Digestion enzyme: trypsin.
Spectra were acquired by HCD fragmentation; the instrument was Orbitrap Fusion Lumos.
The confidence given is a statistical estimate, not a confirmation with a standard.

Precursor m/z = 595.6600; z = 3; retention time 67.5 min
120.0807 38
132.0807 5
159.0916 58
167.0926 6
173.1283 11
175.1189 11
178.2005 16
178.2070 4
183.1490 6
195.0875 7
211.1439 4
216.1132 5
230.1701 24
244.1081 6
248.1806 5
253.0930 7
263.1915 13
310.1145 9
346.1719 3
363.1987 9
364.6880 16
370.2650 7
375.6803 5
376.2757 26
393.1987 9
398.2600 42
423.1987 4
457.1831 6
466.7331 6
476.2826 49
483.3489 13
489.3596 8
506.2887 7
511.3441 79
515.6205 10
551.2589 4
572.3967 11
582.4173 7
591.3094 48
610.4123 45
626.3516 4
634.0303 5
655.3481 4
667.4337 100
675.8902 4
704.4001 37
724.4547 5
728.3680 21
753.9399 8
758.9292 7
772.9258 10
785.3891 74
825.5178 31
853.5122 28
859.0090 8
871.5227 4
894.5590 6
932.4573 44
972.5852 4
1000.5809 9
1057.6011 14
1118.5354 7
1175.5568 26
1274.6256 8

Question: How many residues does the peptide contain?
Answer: 14 residues.

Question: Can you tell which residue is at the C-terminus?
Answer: R, that is, arginine.

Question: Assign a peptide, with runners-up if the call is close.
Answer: [+229.1629]-PALVGWFGHDLSTR - 99%

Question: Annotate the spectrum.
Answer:
120.08 immonium F
159.09 immonium W
167.09 internal GH-CO
175.12 y1+
195.09 internal GH
216.11 internal GW-CO
230.17 cleaved tag
244.11 internal GW
253.09 internal HD
310.11 internal GHD
346.17 y3-NH3+
363.20 y3+
364.69 y6++
370.27 a2+
393.20 y7++
398.26 b2+
423.20 internal GHDL
457.18 internal FGHD
466.73 y8++
476.28 y4+
483.35 a3+
511.34 b3+
551.26 y9-NH3++
582.42 a4+
591.31 y5+
610.41 b4+
655.35 b10++
667.43 b5+
728.37 y6+
785.39 y7+
825.52 a6+
853.51 b6+
932.46 y8+
972.59 a7+
1000.58 b7+
1057.60 b8+
1118.54 y9+
1175.56 y10+
1274.63 y11+

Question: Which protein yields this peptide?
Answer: Kynureninase (Kynu, Q9CXF0), residues 300 to 313.

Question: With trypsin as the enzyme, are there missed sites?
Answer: There are none.